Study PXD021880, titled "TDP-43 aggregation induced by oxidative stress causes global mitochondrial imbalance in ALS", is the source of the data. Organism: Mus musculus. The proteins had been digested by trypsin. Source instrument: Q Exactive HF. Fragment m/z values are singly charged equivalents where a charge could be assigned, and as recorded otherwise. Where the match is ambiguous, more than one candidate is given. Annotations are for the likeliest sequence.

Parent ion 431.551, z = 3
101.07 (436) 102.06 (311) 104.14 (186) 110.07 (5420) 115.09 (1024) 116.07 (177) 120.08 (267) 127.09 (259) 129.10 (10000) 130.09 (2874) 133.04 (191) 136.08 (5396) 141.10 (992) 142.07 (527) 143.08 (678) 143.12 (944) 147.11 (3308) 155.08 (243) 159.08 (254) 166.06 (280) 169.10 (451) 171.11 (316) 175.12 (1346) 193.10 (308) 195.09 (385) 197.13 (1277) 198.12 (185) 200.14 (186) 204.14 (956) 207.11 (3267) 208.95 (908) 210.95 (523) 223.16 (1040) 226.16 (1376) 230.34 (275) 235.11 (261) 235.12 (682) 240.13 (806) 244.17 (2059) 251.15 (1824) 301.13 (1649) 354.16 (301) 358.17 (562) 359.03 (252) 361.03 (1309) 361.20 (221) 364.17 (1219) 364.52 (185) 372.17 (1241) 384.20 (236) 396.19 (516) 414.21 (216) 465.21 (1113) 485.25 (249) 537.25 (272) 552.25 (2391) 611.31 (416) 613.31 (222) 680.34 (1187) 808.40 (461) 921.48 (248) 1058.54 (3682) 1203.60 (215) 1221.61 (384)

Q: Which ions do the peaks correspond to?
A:
m/z 147.11: y1 +K
m/z 204.14: y2 +G
m/z 364.17: y3 +C(+57.02)
m/z 465.21: y4 +T
m/z 552.25: y5 +S
m/z 680.34: y6 +K
m/z 808.40: y7 +Q
m/z 921.48: y8 +L
m/z 1058.54: y9 +H
m/z 1221.61: y10 +Y
m/z 611.31: y10^2+
m/z 235.11: b2 +AY
m/z 372.17: b3 +H
m/z 485.25: b4 +L
m/z 613.31: b5 +Q
m/z 129.10: y1-18
m/z 130.09: y1-17
m/z 396.19: y7-17^2+
m/z 1203.60: y10-18
m/z 354.16: b3-18
m/z 207.11: a2
m/z 223.16: int HL-28
m/z 251.15: int HL
m/z 301.13: int YH
m/z 414.21: int YHL
m/z 101.07: immonium Q
m/z 110.07: immonium H
m/z 133.04: immonium C(cam)
m/z 136.08: immonium Y

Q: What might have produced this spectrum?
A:
* AYHLQKSTC(+57.02)GK | near certain, 99%

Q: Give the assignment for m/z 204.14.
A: The identity of the m/z 204.14 peak is y2: the last 2 residues (GK), charge 1+.

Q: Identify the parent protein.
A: Large ribosomal subunit protein eL37 (Rpl37, Q9D823), residues 26 to 36.